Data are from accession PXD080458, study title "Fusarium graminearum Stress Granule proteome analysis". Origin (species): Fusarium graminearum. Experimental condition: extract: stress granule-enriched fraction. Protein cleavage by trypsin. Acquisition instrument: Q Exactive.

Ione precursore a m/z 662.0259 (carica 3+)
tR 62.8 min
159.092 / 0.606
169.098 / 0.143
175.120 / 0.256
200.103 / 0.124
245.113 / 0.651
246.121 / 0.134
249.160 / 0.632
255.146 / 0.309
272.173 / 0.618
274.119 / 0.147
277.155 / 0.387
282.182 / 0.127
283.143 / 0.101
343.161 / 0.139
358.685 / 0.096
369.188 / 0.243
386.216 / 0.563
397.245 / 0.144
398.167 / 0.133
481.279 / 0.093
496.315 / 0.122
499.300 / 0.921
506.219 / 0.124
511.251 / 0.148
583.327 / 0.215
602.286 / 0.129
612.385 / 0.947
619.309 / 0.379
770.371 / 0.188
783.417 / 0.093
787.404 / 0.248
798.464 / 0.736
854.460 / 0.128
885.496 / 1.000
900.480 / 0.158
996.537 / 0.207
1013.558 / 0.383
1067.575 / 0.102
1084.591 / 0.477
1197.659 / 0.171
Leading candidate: IYLDNPALAQSWLLNPR
ID confidence: very strong, 99%
Not ruled out: -
Mods: none | Error: -1.0 ppm | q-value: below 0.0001 | Measured neutral mass: 1983.056 Da
Fragment matches: y1 = 175.120; y2 = 272.173; y3 = 386.216; y4 = 499.300; y5 = 612.385; y6 = 798.464; y7 = 885.496; y8 = 1013.558; y9 = 1084.591; y15 2+ = 854.460; b2 = 277.155; b5 = 619.309; b7 = 787.404; b8 = 900.480; y2-NH3 = 255.146; y3-NH3 = 369.188; y8-NH3 = 996.537; y9-NH3 = 1067.575; b5-NH3 = 602.286; b7-NH3 = 770.371; a2 = 249.160; internal PA = 169.098; internal AQ = 200.103; internal SW = 274.119; internal PAL = 282.182; internal NPA = 283.143; internal LDN = 343.161; internal DNPA = 398.167; internal PALAQ = 481.279; W immonium = 159.092